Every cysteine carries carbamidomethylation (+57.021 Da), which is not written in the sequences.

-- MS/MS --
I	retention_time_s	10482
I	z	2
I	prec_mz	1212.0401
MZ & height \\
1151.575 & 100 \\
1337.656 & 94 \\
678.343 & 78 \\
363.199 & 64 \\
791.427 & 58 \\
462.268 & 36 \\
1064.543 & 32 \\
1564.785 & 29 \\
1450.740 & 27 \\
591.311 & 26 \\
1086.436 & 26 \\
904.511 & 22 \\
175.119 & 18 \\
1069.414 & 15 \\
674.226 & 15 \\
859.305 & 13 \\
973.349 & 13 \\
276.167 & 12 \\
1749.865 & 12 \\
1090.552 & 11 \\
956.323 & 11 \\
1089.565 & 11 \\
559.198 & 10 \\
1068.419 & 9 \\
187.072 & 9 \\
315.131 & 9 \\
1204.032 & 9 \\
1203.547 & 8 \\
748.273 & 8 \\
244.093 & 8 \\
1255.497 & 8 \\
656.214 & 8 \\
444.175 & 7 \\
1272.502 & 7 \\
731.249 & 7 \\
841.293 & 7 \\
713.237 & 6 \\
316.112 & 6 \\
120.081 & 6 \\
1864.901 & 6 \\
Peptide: AGGEEDDGQNLWSCILSEVSTR, 99%
PTMs: only the fixed ones
Theoretical neutral mass: 2422.0707 Da
Mass error: -2.1 ppm
Share of listed intensity explained: 93%
Bonds covered: 18 of 21
Protein match: Cytoplasmic dynein 1 light intermediate chain 1 (DYNC1LI1, Q90828)
Location: 28-49
Precursor neutral mass: 2422.066 Da
Ions assigned: [(175.119, "y(1)"), (187.072, "internal-GE"), (244.093, "internal-GGE"), (276.167, "y(2)"), (315.131, "b(4)"), (316.112, "internal-GEE"), (363.199, "y(3)"), (444.175, "b(5)"), (462.268, "y(4)"), (559.198, "b(6)"), (591.311, "y(5)"), (656.214, "b(7)-18"), (674.226, "b(7)"), (678.343, "y(6)"), (713.237, "b(8)-18"), (731.249, "b(8)"), (791.427, "y(7)"), (841.293, "b(9)-18"), (859.305, "b(9)"), (904.511, "y(8)"), (956.323, "b(10)-17"), (973.349, "b(10)"), (1064.543, "y(9)"), (1068.419, "b(11)-18"), (1069.414, "b(11)-17"), (1086.436, "b(11)"), (1151.575, "y(10)"), (1255.497, "b(12)-17"), (1337.656, "y(11)"), (1450.740, "y(12)"), (1564.785, "y(13)"), (1749.865, "y(15)"), (1864.901, "y(16)")]

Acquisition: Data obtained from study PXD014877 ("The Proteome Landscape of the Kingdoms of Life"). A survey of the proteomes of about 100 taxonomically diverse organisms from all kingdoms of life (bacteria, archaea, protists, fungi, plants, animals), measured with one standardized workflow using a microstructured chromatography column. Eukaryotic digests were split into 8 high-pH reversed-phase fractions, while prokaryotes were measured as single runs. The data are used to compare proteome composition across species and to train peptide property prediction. Proteins were proteolysed with trypsin. The fragmentation method was HCD, and the measurements were made on Q Exactive.